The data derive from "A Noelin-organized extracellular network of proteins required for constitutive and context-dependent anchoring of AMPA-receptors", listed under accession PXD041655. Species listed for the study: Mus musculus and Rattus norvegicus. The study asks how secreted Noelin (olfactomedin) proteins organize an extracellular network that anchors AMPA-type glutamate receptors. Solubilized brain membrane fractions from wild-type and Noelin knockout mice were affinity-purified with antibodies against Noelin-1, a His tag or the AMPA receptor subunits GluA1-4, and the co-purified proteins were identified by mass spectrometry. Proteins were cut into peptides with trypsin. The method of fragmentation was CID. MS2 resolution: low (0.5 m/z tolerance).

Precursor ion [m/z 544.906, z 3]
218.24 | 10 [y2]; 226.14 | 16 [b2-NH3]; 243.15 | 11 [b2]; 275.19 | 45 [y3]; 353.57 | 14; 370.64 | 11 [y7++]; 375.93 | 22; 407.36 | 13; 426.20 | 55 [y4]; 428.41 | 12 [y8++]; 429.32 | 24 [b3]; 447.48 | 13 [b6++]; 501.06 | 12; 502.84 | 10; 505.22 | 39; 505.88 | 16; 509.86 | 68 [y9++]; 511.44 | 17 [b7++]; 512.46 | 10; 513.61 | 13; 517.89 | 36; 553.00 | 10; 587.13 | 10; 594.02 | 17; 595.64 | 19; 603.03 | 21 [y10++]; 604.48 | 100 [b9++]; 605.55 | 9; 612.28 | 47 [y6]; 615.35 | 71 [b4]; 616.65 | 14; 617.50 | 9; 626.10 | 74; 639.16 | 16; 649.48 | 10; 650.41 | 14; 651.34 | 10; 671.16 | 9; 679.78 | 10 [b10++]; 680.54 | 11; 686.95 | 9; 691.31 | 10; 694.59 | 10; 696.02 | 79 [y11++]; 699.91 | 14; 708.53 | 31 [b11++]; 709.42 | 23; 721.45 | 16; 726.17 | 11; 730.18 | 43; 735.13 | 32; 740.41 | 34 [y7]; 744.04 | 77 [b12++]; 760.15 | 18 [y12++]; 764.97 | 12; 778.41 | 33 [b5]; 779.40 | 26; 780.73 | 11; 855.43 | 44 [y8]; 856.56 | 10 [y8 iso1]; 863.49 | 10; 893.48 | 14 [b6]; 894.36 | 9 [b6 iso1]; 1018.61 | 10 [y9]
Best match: NKWWYDKGEC(triox)GAK - 90%
Molecular formula: C72H101N19O23S | Share of listed intensity explained: 58% | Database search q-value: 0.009 | Precursor neutral mass: 1631.696 Da | Stretches of unproven order: G8-E9